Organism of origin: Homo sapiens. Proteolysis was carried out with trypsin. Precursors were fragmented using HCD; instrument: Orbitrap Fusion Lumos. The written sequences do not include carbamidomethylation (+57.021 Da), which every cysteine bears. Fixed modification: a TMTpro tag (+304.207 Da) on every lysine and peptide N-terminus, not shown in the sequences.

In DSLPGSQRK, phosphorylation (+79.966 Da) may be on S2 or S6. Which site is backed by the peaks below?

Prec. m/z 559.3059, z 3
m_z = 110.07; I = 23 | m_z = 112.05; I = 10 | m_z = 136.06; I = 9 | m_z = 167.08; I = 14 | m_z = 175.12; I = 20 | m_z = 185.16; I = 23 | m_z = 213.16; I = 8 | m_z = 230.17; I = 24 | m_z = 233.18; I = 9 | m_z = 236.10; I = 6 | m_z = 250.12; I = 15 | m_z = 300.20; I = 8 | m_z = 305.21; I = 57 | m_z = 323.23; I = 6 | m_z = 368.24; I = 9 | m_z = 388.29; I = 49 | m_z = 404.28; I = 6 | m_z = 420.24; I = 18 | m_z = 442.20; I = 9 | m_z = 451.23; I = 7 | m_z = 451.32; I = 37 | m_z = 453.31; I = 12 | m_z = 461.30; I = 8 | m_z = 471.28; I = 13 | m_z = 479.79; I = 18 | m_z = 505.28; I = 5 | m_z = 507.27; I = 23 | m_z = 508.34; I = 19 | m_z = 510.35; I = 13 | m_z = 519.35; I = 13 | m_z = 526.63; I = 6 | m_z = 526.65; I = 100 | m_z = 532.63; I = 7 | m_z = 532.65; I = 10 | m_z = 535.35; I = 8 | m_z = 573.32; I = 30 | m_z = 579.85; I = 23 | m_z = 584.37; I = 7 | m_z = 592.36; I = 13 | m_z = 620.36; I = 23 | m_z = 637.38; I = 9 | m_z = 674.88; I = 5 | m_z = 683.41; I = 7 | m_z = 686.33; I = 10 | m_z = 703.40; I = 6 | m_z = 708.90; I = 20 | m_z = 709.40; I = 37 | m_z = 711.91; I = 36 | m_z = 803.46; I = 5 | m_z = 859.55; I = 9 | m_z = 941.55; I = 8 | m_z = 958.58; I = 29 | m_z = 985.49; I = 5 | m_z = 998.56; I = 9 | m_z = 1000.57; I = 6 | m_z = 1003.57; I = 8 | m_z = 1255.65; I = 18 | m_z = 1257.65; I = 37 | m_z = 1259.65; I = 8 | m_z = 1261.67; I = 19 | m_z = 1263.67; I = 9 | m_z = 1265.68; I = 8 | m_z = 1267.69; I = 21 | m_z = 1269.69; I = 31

The location is S6: DSLPGS[+79.9663]QRK. Modification at S6 explains b2 at 507.27 and b3 at 620.36; modification at S2 does not.

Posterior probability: 99%
Peak assignments: 305.21 [whole tag], 368.24 [y3(2+)], 420.24 [b1], 451.32 [y1], 479.79 [y6-H3PO4(2+)], 507.27 [b2], 526.65 [precursor-H3PO4(3+)], 579.85 [y8-H3PO4(2+)], 592.36 [a3], 620.36 [b3], 958.58 [y6-H3PO4]